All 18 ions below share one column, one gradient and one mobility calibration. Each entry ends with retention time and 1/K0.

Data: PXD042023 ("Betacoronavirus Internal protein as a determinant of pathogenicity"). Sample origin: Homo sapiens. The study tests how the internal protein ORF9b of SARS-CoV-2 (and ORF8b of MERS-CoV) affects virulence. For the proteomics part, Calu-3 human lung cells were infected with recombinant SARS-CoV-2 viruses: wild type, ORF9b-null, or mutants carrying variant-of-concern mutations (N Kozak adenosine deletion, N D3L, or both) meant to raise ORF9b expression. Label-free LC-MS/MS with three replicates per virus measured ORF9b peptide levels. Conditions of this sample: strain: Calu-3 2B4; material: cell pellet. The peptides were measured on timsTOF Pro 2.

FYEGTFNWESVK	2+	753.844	40.9	1.003
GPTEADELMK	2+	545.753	22.7	0.844
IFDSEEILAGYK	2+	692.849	41.8	0.967
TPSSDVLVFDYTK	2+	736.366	40.1	0.989
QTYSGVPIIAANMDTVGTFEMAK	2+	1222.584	49.3	1.273
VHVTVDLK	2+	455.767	19.7	0.820
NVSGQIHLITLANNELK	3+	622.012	39.0	0.920
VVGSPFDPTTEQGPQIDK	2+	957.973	35.9	1.109
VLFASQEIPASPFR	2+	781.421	44.0	1.034
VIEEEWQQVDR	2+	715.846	30.4	0.941
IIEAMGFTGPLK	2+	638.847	41.0	0.933
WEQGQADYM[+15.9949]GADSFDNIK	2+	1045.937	34.9	1.169
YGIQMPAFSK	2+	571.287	38.1	0.888
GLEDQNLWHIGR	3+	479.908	36.4	0.763
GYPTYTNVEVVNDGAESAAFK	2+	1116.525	39.3	1.218
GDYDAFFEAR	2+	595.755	37.4	0.880
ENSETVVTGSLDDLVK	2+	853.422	41.6	1.088
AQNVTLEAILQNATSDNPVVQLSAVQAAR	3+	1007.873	54.4	1.059